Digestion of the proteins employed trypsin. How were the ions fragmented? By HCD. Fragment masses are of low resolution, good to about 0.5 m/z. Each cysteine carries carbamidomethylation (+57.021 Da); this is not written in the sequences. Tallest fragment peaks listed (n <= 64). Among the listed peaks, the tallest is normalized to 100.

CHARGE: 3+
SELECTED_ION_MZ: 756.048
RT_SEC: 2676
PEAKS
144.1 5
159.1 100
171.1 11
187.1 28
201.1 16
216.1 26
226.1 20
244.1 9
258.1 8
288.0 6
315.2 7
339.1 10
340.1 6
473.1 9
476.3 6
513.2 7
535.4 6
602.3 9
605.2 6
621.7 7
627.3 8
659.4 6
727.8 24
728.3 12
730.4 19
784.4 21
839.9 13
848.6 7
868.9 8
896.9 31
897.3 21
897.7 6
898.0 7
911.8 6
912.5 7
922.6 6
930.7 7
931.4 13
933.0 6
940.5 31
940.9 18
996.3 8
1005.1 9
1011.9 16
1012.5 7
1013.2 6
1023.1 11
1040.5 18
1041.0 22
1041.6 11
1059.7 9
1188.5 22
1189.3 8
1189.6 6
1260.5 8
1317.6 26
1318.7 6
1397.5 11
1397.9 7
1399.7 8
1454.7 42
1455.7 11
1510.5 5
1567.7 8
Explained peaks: none made
Possible peptides: no confident match
Precursor neutral mass: 2265.122 Da